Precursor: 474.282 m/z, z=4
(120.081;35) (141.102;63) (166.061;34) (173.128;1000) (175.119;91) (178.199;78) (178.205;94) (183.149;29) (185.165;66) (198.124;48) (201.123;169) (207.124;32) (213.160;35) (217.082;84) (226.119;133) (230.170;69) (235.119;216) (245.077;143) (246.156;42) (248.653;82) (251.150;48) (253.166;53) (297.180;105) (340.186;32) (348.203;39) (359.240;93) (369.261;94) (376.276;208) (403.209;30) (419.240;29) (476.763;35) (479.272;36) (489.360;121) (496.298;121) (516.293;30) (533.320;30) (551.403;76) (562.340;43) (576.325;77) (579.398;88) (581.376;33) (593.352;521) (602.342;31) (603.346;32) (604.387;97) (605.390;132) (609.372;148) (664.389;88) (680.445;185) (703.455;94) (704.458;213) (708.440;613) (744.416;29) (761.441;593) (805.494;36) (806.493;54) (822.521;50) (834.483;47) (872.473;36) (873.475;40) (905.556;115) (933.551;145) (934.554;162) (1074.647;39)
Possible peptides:
#1 SIVIRPLEPQPAPHLAR - 99%
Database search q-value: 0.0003 | Protein match: 116 kDa U5 small nuclear ribonucleoprotein component (Eftud2, O08810) | Residues: 914-930 | Residues the ladder does not order: S1-I2, V3-Q10
Matched peaks:
(120.081;35)[?] (141.102;63)[?] (166.061;34)[?] (173.128;1000)[a2] (175.119;91)[y1] (178.199;78)[?] (178.205;94)[?] (183.149;29)[?] (185.165;66)[IV-CO internal] (198.124;48)[PQ-CO internal] (201.123;169)[b2] (207.124;32)[PH-CO internal] (213.160;35)[IV internal] (217.082;84)[?] (226.119;133)[PQ internal] (230.170;69)[?] (235.119;216)[PH internal] (245.077;143)[?] (246.156;42)[y2] (248.653;82)[y4++] (251.150;48)[HL internal] (253.166;53)[?] (297.180;105)[y5++] (340.186;32)[PLE internal] (348.203;39)[PHL internal] (359.240;93)[y3] (369.261;94)[VIR internal] (376.276;208)[?] (403.209;30)[PAPH internal] (419.240;29)[APHL internal] (476.763;35)[?] (479.272;36)[y4-NH3] (489.360;121)[?] (496.298;121)[y4] (516.293;30)[PAPHL internal] (533.320;30)[?] (551.403;76)[?] (562.340;43)[?] (576.325;77)[y5-NH3] (579.398;88)[?] (581.376;33)[?] (593.352;521)[y5] (602.342;31)[?] (603.346;32)[?] (604.387;97)[?] (605.390;132)[?] (609.372;148)[?] (664.389;88)[y6] (680.445;185)[?] (703.455;94)[?] (704.458;213)[?] (708.440;613)[?] (744.416;29)[y7-NH3] (761.441;593)[y7] (805.494;36)[?] (806.493;54)[?] (822.521;50)[?] (834.483;47)[?] (872.473;36)[y8-NH3] (873.475;40)[y8-NH3 isotope] (905.556;115)[?] (933.551;145)[?] (934.554;162)[?] (1074.647;39)[?]

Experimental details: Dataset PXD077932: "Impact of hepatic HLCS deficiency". Source species: Mus musculus. The sample: run type: fraction series; material: liver; genotype: Hlcs floxed; time: 24 h fasted; tmt mix: eGFP-injected control and iCre-injected Hlcs liver knockout; fraction: 18. Digestion of the proteins employed trypsin. Acquired on Orbitrap Fusion Lumos with HCD.